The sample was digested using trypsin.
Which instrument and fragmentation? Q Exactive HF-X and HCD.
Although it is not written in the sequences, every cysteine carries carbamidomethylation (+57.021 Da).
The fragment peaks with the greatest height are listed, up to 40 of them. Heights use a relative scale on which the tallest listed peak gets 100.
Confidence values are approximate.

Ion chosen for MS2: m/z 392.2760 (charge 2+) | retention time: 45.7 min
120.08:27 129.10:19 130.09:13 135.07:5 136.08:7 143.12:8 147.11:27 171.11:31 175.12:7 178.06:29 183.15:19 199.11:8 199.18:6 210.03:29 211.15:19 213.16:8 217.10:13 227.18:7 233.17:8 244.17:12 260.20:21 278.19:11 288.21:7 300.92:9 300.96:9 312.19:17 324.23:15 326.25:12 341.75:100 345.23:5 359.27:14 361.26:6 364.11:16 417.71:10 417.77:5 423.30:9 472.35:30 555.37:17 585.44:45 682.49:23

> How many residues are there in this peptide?
The peptide has 7 residues.

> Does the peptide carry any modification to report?
None.

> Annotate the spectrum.
m/z 147.11: y(1)
m/z 260.20: y(2)
m/z 359.27: y(3)
m/z 472.35: y(4)
m/z 585.44: y(5)
m/z 682.49: y(6)
m/z 341.75: y(6)²⁺
m/z 199.11: b(2)
m/z 312.19: b(3)
m/z 129.10: y(1)-H2O
m/z 130.09: y(1)-NH3
m/z 171.11: a(2)
m/z 183.15: PL-CO internal
m/z 199.18: LI-CO internal
m/z 211.15: PL internal
m/z 213.16: IV internal
m/z 227.18: LI internal
m/z 324.23: PLI internal
m/z 326.25: LIV internal
m/z 423.30: PLIV internal

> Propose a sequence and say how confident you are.
TPLIVLK
Confidence: very strong

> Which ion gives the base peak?
m/z 341.75 is identified as y(6)²⁺, representing the last 6 residues (PLIVLK), charge 2+.